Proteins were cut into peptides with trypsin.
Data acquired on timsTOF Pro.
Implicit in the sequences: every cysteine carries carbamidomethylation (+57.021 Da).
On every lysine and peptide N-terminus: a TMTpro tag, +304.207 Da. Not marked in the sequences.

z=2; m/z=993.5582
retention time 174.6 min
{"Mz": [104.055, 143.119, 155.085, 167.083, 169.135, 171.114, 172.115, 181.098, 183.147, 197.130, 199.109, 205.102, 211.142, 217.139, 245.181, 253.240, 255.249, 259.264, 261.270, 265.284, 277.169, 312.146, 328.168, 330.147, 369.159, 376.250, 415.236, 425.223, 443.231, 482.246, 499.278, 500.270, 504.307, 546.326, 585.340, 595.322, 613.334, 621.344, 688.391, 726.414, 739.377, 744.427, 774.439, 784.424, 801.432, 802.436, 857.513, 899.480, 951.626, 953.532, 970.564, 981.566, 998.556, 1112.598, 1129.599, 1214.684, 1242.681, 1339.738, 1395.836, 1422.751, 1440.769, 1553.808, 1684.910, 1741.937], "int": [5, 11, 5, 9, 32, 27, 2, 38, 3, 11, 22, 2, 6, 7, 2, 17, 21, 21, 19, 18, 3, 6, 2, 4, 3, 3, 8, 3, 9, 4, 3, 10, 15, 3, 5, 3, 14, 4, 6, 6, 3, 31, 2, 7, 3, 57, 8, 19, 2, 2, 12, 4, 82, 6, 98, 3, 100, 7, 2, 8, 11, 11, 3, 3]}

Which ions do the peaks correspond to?
546.326 [y5]; 744.427 [y7]; 857.513 [y8]; 376.250 [b1]; 504.307 [b2]; 688.391 [b4]; 802.436 [b5]; 899.480 [b6]; 998.556 [b7]; 1129.599 [b8]; 1242.681 [b9]; 1339.738 [b10]; 1440.769 [b11]; 1684.910 [b13]; 1741.937 [b14]; 726.414 [y7-H2O]; 784.424 [b5-H2O]; 1422.751 [b11-H2O]; 1553.808 [b12-H2O]; 774.439 [a5]; 970.564 [a7]; 1214.684 [a9]; 143.119 [IG-CO internal]; 171.114 [IG internal]; 181.098 [PT-H2O internal]; 183.147 [LP-CO internal]; 199.109 [PT internal]; 211.142 [LP internal]; 328.168 [PVM internal]; 330.147 [PTM internal]; 415.236 [MIGL internal]; 443.231 [MLPT internal]; 613.334 [PTMIGL internal]; 104.055 [imm M]; 172.115 [IG internal M+1]

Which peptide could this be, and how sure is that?
AQPSNPVMLPTMIGLL (firm, 99%)

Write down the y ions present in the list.
y5, y7 and y8.

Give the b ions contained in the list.
b1, b2, b4, b5, b6, b7, b8, b9, b10, b11, b13 and b14.